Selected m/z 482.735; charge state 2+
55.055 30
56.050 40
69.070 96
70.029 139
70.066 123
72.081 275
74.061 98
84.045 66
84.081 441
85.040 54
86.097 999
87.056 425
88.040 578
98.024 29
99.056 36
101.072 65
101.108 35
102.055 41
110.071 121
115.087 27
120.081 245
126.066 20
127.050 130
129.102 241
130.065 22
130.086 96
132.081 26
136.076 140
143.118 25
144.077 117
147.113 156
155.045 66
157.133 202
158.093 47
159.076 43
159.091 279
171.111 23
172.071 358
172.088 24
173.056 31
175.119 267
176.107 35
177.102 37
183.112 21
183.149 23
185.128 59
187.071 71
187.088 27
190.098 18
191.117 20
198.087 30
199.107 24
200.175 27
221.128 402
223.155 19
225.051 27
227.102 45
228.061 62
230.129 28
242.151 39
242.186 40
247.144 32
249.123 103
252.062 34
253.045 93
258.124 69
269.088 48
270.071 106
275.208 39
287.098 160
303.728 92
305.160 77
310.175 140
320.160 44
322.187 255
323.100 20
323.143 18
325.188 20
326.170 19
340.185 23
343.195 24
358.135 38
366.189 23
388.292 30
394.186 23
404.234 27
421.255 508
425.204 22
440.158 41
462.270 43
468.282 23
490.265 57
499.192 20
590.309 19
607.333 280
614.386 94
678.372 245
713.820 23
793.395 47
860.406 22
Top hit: NGDAWVFR - 99%
Molecular formula: C44H61N13O12; Monoisotopic mass: 963.4563 Da; Intensity explained: 43%; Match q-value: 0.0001; Protein: Glucose-6-phosphate 1-dehydrogenase (zwf, A0ABN9YYD4); Position in protein: 477-484; Taxon: Fructobacillus tropaeoli; Observed mass: 963.455 Da; Order not shown by the fragments: N1-G2
Ion assignments: {"Imm-V": 72.081, "a1": 87.056, "Imm-D": 88.040, "Imm-F": 120.081, "a2": 144.077, "b2-NH3": 155.045, "y1-NH3": 158.093, "Imm-W": 159.091, "b2": 172.071, "y1": 175.119, "b3-H2O": 269.088, "b3-NH3": 270.071, "b3": 287.098, "y2-NH3": 305.160, "y2": 322.187, "b4": 358.135, "y3": 421.255, "y4-NH3": 590.309, "y4": 607.333, "y5": 678.372, "y6": 793.395}
Looks chimeric with: TFALGEVDPELKK [z=3] - y1 147.113, b2 249.123, y2 275.208, b3 320.160, y3 388.292, b5 490.265, y5 614.386

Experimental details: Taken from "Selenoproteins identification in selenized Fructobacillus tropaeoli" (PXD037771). The sample was taken from Fructobacillus tropaeoli. Sample conditions: strain: CRL 2034; material: cell-free extract; medium: MRSf; time: 24 h growth; extract: size-exclusion chromatography selenium peak fraction, trypsin digest. The peptides result from digestion with trypsin. Data were collected with HCD fragmentation on Q Exactive HF.